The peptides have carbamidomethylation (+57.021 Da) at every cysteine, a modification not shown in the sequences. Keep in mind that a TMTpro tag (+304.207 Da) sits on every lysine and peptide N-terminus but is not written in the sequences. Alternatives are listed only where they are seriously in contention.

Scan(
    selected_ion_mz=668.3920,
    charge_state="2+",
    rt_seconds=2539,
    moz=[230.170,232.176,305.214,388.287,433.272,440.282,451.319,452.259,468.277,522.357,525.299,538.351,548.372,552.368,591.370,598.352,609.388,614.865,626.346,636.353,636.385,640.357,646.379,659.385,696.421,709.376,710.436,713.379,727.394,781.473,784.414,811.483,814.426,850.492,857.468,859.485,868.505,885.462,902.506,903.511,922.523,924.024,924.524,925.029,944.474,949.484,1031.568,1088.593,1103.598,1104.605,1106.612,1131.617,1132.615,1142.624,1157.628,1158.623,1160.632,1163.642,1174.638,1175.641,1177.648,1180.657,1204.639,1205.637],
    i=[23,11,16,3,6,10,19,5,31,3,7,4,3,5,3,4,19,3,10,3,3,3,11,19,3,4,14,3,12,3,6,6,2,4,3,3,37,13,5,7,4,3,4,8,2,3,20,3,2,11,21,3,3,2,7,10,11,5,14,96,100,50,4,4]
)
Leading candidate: SSFSTAK
ID confidence: 80%
Measured neutral mass: 1334.769 Da
What each peak is:
305.214,intact tag
451.319,y1
522.357,y2
598.352,a3
626.346,b3
659.385,precursor-18^2+
710.436,y4
713.379,b4
814.426,b5
857.468,a6
885.462,b6

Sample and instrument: Species: Homo sapiens. Sample details: strain: GSC456; material: glioblastoma stem cells; health: glioblastoma; fraction: 04. Proteolysis: trypsin. Acquisition: HCD on Orbitrap Fusion Lumos.